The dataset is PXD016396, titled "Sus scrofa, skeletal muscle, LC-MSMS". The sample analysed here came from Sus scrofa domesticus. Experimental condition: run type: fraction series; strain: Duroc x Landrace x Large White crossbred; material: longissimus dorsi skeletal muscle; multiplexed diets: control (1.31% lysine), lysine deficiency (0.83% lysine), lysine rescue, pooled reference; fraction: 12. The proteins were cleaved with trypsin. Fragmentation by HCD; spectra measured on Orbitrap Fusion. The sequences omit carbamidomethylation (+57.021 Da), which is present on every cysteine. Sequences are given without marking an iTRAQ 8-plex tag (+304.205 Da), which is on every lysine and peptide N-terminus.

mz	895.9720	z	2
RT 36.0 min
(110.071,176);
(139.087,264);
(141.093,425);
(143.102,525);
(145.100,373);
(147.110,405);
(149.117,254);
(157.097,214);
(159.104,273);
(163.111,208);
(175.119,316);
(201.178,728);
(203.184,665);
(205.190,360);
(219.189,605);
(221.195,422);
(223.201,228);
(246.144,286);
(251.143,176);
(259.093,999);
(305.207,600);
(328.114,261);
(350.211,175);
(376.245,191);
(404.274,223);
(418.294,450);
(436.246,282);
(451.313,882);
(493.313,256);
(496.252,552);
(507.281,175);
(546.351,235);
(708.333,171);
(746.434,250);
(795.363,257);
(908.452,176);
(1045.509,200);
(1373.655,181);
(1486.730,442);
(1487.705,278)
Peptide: LQAEHLSPDASYR
ID confidence: 99%
Chemical formula: C71[13C]7H123N22[15N]O25; Theoretical neutral mass: 1789.9266 Da; Share of listed intensity explained: 21%; Specificity: one end was not made by the enzyme
Ion assignments:
(110.071,176) (Imm-H);
(139.087,264) (?);
(141.093,425) (?);
(143.102,525) (?);
(145.100,373) (?);
(147.110,405) (?);
(149.117,254) (?);
(157.097,214) (?);
(159.104,273) (?);
(163.111,208) (?);
(175.119,316) (y1);
(201.178,728) (?);
(203.184,665) (?);
(205.190,360) (?);
(219.189,605) (?);
(221.195,422) (?);
(223.201,228) (?);
(246.144,286) (?);
(251.143,176) (?);
(259.093,999) (?);
(305.207,600) (?);
(328.114,261) (?);
(350.211,175) (?);
(376.245,191) (?);
(404.274,223) (?);
(418.294,450) (b1);
(436.246,282) (?);
(451.313,882) (?);
(493.313,256) (?);
(496.252,552) (y4);
(507.281,175) (?);
(546.351,235) (b2);
(708.333,171) (y6);
(746.434,250) (b4);
(795.363,257) (y7);
(908.452,176) (y8);
(1045.509,200) (y9);
(1373.655,181) (y12);
(1486.730,442) (?);
(1487.705,278) (?)